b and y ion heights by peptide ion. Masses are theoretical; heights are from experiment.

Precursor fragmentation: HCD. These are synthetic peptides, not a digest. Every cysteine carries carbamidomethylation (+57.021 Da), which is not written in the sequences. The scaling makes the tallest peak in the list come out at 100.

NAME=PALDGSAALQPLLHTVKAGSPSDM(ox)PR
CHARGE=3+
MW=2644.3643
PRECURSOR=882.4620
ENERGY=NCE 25
169.10 = 33 (b2+); 272.17 = 2 (y2+)
282.18 = 19 (b3+); 397.21 = 36 (b4+)
419.21 = 12 (y3+); 454.23 = 5 (b5+)
531.26 = 2 (y10++); 541.26 = 9 (b6+)
612.30 = 11 (b7+); 631.31 = 4 (y12++)
683.34 = 13 (b8+); 692.88 = 5 (b14++)
699.84 = 10 (y13++); 718.32 = 7 (y6+)
743.41 = 5 (b15++); 756.39 = 5 (y14++)
792.94 = 6 (b16++); 796.42 = 9 (b9+)
805.35 = 3 (y7+); 812.93 = 1 (y15++)
856.99 = 9 (b17++); 861.45 = 100 (y16++)
892.51 = 10 (b18++); 921.02 = 2 (b19++)
924.48 = 13 (b10+); 925.48 = 20 (y17++)
933.41 = 12 (y9+); 964.53 = 4 (b20++)
982.03 = 23 (y18++); 1017.54 = 23 (y19++)
1053.06 = 23 (y20++); 1061.50 = 11 (y10+)
1096.58 = 13 (y21++); 1114.09 = 4 (b23++)
1125.09 = 25 (y22++); 1160.57 = 4 (y11+)
1182.60 = 21 (y23++); 1239.14 = 13 (y24++)
1247.70 = 3 (b13+); 1261.62 = 4 (y12+)
1274.66 = 4 (y25++); 1384.76 = 2 (b14+)
1398.68 = 2 (y13+)
END

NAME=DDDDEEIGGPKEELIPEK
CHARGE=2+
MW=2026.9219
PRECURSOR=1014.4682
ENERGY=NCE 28
147.11 = 7 (y1+); 373.21 = 100 (y3+)
590.16 = 2 (b5+); 719.20 = 8 (b6+)
784.41 = 6 (y14++); 841.93 = 3 (y15++)
899.44 = 3 (y16++); 1196.65 = 15 (y11+)
1309.74 = 6 (y12+); 1655.73 = 12 (b15+)
END

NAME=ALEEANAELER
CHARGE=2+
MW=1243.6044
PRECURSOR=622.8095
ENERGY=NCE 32
175.12 = 25 (y1+); 185.13 = 86 (b2+)
304.16 = 16 (y2+); 314.17 = 20 (b3+)
366.19 = 1 (y6++); 401.71 = 2 (y7++)
417.25 = 38 (y3+); 443.21 = 10 (b4+)
514.25 = 3 (b5+); 530.75 = 1 (y9++)
546.29 = 40 (y4+); 587.29 = 1 (y10++)
617.33 = 52 (y5+); 628.29 = 3 (b6+)
699.33 = 2 (b7+); 731.37 = 80 (y6+)
802.41 = 100 (y7+); 931.45 = 87 (y8+)
941.46 = 1 (b9+); 1060.49 = 93 (y9+)
1070.50 = 1 (b10+); 1173.57 = 1 (y10+)
END

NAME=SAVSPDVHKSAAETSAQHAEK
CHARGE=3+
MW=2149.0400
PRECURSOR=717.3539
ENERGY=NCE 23
147.11 = 3 (y1+); 159.08 = 14 (b2+)
258.14 = 29 (b3+); 345.18 = 23 (b4+)
540.28 = 4 (b11++); 575.80 = 11 (b12++)
612.31 = 5 (y5+); 615.29 = 3 (y12++)
640.32 = 10 (b13++); 683.35 = 4 (y6+)
690.84 = 11 (b14++); 747.87 = 4 (y14++)
769.88 = 3 (b16++); 770.38 = 10 (y7+)
797.40 = 4 (y15++); 871.43 = 10 (y8+)
902.43 = 3 (b18++); 903.44 = 100 (y17++)
937.95 = 12 (b19++); 946.96 = 78 (y18++)
996.49 = 31 (y19++); 1000.47 = 5 (y9+)
1002.47 = 13 (b20++); 1071.51 = 8 (y10+)
END

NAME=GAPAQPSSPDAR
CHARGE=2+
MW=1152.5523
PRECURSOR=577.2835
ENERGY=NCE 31
129.07 = 2 (b2+); 175.12 = 5 (y1+)
226.12 = 8 (b3+); 246.16 = 15 (y2+)
297.16 = 48 (b4+); 425.21 = 11 (b5+)
429.21 = 3 (y8++); 458.24 = 6 (y4+)
513.25 = 45 (y10++); 522.27 = 2 (b6+)
545.27 = 2 (y5+); 548.77 = 1 (y11++)
632.30 = 3 (y6+); 729.35 = 100 (y7+)
857.41 = 9 (y8+); 928.45 = 6 (y9+)
1025.50 = 2 (y10+)
END

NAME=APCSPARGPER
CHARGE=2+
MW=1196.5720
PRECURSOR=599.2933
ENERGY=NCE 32
169.10 = 17 (b2+); 175.12 = 100 (y1+)
329.13 = 19 (b3+); 391.72 = 9 (y7++)
401.21 = 9 (y3+); 416.16 = 13 (b4+)
435.23 = 20 (y8++); 458.24 = 21 (y4+)
515.25 = 22 (y9++); 563.77 = 51 (y10++)
740.35 = 16 (b7+); 1023.47 = 89 (b10+)
END

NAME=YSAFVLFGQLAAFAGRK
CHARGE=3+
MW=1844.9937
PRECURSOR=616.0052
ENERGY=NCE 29
147.11 = 4 (y1+); 251.10 = 30 (b2+)
322.14 = 14 (b3+); 360.24 = 10 (y3+)
417.25 = 3 (y8++); 431.27 = 17 (y4+)
469.21 = 8 (b4+); 509.79 = 24 (y10++)
568.28 = 4 (b5+); 578.34 = 17 (y5+)
583.33 = 59 (y11++); 639.87 = 100 (y12++)
649.38 = 32 (y6+); 681.36 = 6 (b6+)
689.40 = 77 (y13++); 720.42 = 38 (y7+)
762.94 = 61 (y14++); 798.46 = 86 (y15++)
833.50 = 16 (y8+); 841.97 = 52 (y16++)
961.56 = 5 (y9+); 1013.51 = 4 (b9+)
1018.58 = 32 (y10+); 1165.65 = 16 (y11+)
1278.73 = 9 (y12+)
END

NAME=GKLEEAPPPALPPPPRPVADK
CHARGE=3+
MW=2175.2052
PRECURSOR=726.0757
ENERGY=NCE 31
147.11 = 6 (y1+); 186.12 = 6 (b2+)
299.21 = 3 (b3+); 363.20 = 13 (b7++)
411.72 = 19 (b8++); 428.25 = 3 (b4+)
440.26 = 15 (y8++); 460.25 = 9 (b9++)
488.78 = 42 (y9++); 495.77 = 7 (b10++)
529.30 = 4 (y5+); 537.31 = 100 (y10++)
557.29 = 2 (b5+); 593.85 = 2 (y11++)
628.33 = 14 (b6+); 725.38 = 25 (b7+)
774.95 = 22 (y15++); 782.45 = 6 (y7+)
822.44 = 3 (b8+); 879.50 = 23 (y8+)
976.56 = 43 (y9+); 990.53 = 36 (b10+)
1073.61 = 66 (y10+); 1103.61 = 41 (b11+)
1354.78 = 5 (y13+); 1451.84 = 2 (y14+)
END

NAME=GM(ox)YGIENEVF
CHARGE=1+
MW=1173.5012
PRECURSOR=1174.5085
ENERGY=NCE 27
166.09 = 2 (y1+); 205.06 = 18 (b2+)
265.15 = 4 (y2+); 368.13 = 23 (b3+)
394.20 = 3 (y3+); 425.15 = 58 (b4+)
508.24 = 3 (y4+); 538.23 = 68 (b5+)
637.28 = 14 (y5+); 667.28 = 59 (b6+)
781.32 = 24 (b7+); 807.39 = 4 (y7+)
910.36 = 100 (b8+); 970.45 = 21 (y8+)
1009.43 = 58 (b9+)
END

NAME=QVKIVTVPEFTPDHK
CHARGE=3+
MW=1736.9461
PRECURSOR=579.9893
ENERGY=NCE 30
147.11 = 44 (y1+); 228.13 = 7 (b2+)
284.17 = 37 (y2+); 335.22 = 4 (b6++)
485.74 = 100 (y8++); 496.25 = 38 (y4+)
568.38 = 4 (b5+); 597.30 = 15 (y5+)
669.43 = 22 (b6+); 744.37 = 40 (y6+)
768.50 = 15 (b7+); 873.41 = 20 (y7+)
970.46 = 68 (y8+)
END

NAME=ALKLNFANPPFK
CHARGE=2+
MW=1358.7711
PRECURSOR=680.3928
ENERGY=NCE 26
185.13 = 6 (b2+); 294.18 = 3 (y2+)
313.22 = 11 (b3+); 391.23 = 8 (y3+)
426.31 = 35 (b4+); 436.75 = 1 (b8++)
485.28 = 1 (b9++); 488.29 = 67 (y4+)
533.81 = 1 (b10++); 540.35 = 9 (b5+)
588.33 = 100 (y10++); 602.33 = 12 (y5+)
607.34 = 1 (b11++); 644.87 = 13 (y11++)
673.37 = 21 (y6+); 687.42 = 8 (b6+)
758.46 = 4 (b7+); 820.44 = 21 (y7+)
872.50 = 20 (b8+); 934.48 = 60 (y8+)
969.55 = 2 (b9+); 1047.56 = 60 (y9+)
1066.60 = 1 (b10+); 1175.66 = 10 (y10+)
1213.67 = 3 (b11+)
END